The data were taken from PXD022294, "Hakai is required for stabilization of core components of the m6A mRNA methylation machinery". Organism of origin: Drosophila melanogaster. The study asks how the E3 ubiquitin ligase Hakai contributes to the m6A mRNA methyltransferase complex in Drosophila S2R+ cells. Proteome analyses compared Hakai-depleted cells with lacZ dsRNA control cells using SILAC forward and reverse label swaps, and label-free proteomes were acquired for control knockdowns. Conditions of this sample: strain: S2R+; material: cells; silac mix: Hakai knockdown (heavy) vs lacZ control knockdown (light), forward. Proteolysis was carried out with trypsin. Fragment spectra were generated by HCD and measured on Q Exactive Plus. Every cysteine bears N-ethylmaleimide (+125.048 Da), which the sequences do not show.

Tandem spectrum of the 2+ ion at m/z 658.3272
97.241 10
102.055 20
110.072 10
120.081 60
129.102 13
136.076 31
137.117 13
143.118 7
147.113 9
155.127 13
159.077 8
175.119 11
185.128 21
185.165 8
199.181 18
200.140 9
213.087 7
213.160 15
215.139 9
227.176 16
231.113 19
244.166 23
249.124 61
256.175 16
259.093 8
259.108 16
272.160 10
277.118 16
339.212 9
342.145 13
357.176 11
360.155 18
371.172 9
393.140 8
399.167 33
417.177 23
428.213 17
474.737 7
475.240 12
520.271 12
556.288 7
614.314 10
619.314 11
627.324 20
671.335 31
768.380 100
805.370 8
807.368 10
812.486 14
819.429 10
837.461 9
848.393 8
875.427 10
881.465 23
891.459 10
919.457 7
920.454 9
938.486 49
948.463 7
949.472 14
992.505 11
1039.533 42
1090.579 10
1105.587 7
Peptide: EFTGLGNCLTK[+8.0142]
Match probability: 0.99
Modified residues: a heavy SILAC label on K11
Elemental formula: C51[13C]6H90N12[15N]2O19S
Calculated monoisotopic mass: 1314.6369 Da
Precursor mass error: +2.2 ppm
Intensity explained: 47%
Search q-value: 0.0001
Measured neutral mass: 1314.640 Da
Matched peaks:
  768.38 y_6
  249.12 a_2
  120.08 imm F
  938.49 y_8
  1039.53 y_9
  417.18 b_4-H2O
  881.47 y_7
  102.06 a_1
  360.16 b_3-H2O
  277.12 b_2
  256.18 y_2
  259.11 b_2-H2O
  155.13 y_1
  137.12 y_1-H2O
  520.27 y_9^2
  272.16 internal-TGL
  215.14 internal-LT
  159.08 internal-TG